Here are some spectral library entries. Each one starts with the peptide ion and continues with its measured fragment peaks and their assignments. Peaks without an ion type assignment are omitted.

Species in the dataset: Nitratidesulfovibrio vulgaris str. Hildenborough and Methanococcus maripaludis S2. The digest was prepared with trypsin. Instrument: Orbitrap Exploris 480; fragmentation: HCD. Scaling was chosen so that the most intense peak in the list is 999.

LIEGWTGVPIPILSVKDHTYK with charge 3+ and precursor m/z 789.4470
129.103,142 y1-H2O
136.076,68 Y immonium
147.113,54 y1
159.092,258 W immonium
183.150,289 PI-CO internal
199.181,999 a2
211.145,217 PI internal
227.176,479 b2
243.136,69 IE internal
244.111,54 GW internal
254.151,91 GVP internal
258.147,56 TGV internal
300.159,61 IEG internal
324.229,56 IPI internal
345.156,102 GWT internal
356.220,80 b3
373.152,115 EGW internal
413.241,79 b4
486.234,88 IEGW internal
548.285,112 y4
641.864,85 y11-H2O^2
650.869,905 y11^2
663.311,57 y5
755.939,682 y13^2
791.402,115 y6
805.475,74 y14^2
833.985,147 y15^2
890.480,77 y7
977.518,237 y8
1006.055,96 y18^2
1006.559,136 y18^2 M+1
1090.594,169 y9
1282.719,76 y11-H2O
1300.732,716 y11
1510.870,466 y13
Match confidence: confident